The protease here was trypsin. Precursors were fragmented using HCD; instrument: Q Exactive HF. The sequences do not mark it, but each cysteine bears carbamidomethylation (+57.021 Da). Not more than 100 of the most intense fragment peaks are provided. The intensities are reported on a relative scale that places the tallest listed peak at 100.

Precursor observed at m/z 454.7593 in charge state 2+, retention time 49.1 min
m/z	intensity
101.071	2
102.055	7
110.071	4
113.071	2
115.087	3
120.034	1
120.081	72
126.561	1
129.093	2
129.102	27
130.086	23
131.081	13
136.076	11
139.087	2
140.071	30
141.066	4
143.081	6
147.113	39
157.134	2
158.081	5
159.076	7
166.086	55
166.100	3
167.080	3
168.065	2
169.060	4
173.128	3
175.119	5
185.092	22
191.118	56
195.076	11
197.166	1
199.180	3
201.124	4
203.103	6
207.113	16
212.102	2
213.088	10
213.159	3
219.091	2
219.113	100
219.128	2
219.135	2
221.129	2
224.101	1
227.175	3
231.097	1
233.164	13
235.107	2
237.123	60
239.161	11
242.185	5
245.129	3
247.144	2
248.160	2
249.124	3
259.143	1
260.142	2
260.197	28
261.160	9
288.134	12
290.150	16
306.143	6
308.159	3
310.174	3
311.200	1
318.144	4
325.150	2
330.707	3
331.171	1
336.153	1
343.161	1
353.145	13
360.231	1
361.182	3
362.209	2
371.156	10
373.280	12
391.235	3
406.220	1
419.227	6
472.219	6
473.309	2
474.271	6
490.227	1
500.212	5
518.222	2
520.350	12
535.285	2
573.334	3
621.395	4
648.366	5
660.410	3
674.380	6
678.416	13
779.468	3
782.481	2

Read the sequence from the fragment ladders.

The precursor has m/z 454.7593 and charge 2+, which gives a neutral mass of 907.504 Da.

y series, C-terminal end first, starting from the mass of water plus a proton (19.018):
y1 147.113: +128.095 = K
y2 260.197: +113.084 = L/I
y3 373.280: +113.083 = L/I
y4 520.350: +147.070 = F
y5 621.395: +101.045 = T
y6 678.416: +57.021 = G
y7 779.468: +101.052 = T
From the last y ion to the intact peptide (MH+): 129.04 = E

The peptide ETGTFILK is the match, with a theoretical mass of 907.501 Da. Caveat: nothing in these steps tells L from I.

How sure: 99%
What each peak is:
102.06  a1
120.08  imm(F)
129.10  y1-H2O
130.09  y1-NH3
147.11  y1
203.10  a2
213.09  b2-H2O
231.10  b2
242.19  y2-H2O
260.20  y2
288.13  internal-GTF-H2O
306.14  internal-GTF
311.20  y5 2+
330.71  y6-H2O 2+
362.21  internal-TFI
371.16  b4-H2O
373.28  y3
419.23  internal-GTFI
518.22  b5-H2O
520.35  y4
621.40  y5
660.41  y6-H2O
678.42  y6
779.47  y7